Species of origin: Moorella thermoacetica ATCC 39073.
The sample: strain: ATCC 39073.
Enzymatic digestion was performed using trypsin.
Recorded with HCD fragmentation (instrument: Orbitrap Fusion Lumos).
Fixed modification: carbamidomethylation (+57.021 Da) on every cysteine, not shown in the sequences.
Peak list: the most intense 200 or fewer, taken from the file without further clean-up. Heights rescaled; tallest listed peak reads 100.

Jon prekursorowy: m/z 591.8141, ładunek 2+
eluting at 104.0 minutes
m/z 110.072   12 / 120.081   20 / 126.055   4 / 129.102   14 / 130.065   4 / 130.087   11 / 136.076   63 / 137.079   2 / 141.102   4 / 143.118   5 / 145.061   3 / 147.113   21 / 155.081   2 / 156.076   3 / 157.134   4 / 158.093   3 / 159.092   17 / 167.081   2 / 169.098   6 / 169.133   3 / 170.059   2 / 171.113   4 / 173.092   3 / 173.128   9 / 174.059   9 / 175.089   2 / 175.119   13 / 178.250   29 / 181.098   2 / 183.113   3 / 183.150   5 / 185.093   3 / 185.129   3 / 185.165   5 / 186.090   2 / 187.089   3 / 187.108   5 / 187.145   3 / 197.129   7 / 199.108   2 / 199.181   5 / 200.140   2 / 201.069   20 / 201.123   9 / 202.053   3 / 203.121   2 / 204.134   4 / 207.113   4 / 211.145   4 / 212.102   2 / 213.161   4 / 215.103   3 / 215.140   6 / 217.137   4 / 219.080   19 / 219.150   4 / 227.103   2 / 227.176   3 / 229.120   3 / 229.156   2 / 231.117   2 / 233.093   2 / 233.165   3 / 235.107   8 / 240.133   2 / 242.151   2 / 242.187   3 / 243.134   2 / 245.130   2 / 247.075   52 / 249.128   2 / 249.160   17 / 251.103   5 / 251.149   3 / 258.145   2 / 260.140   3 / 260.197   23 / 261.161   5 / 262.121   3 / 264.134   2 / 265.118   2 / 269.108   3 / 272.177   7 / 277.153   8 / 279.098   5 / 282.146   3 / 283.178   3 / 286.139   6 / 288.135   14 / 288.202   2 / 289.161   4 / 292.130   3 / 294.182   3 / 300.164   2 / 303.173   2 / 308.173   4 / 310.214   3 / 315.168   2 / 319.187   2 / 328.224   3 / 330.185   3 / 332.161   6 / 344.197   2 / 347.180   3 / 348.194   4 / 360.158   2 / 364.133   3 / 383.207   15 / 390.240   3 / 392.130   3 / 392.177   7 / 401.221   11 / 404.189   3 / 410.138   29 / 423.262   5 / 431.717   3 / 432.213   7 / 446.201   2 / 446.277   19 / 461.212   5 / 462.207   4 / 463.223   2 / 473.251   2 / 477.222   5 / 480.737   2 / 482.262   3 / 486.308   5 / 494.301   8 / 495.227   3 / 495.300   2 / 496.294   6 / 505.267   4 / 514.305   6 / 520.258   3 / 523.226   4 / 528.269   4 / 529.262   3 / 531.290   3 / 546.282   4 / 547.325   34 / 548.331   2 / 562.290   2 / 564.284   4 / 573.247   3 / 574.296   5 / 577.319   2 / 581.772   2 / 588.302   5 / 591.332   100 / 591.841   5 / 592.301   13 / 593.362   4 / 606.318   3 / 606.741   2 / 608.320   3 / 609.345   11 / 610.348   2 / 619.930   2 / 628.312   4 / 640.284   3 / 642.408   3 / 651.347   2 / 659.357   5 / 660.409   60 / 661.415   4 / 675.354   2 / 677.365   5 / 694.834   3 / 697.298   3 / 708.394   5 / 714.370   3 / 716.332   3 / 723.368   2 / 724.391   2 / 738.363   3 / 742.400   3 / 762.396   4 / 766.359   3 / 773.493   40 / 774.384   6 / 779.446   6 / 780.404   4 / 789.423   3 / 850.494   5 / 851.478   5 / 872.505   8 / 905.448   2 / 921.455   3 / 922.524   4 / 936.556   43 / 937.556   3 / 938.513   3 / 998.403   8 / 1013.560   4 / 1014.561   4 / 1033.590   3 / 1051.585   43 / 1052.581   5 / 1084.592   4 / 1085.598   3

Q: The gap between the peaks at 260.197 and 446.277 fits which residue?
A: A difference of 186.080 is observed; it matches tryptophan (W), residue mass 186.079.

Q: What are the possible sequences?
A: MDYLLTWIK
Estimated confidence: confident

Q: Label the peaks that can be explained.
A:
129.102	y1-H2O
130.087	y1-NH3
136.076	immonium Y
137.079	immonium Y M+1
147.113	y1
159.092	immonium W
187.145	LT-CO internal
197.129	LT-H2O internal
199.181	LL-CO internal
215.140	LT internal
219.080	a2
227.176	LL internal
242.187	y2-H2O
247.075	b2
249.160	YL-CO internal
251.103	DY-CO internal
260.140	TW-CO internal
260.197	y2
277.153	YL internal
279.098	DY internal
288.135	TW internal
310.214	LLT-H2O internal
328.224	LLT internal
383.207	LTW-H2O internal
390.240	YLL internal
392.130	b3-H2O
401.221	LTW internal
410.138	b3
446.277	y3
495.227	a4
505.267	DYLL internal
514.305	LLTW internal
523.226	b4
547.325	y4
548.331	y4 M+1
660.409	y5
661.415	y5 M+1
773.493	y6
936.556	y7
937.556	y7 M+1
1051.585	y8
1052.581	y8 M+1

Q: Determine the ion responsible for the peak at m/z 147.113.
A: m/z 147.113 corresponds to y1, i.e. the last residue (K), charge 1+.

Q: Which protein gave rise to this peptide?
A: Uncharacterized protein (Maut_01433, A0A1D7XAC0, Neomoorella thermoacetica), residues 1 to 9; number of other genes with the same peptide: 1.

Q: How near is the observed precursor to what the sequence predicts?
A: The calculated m/z comes out at 591.8150, for an error of -1.5 ppm.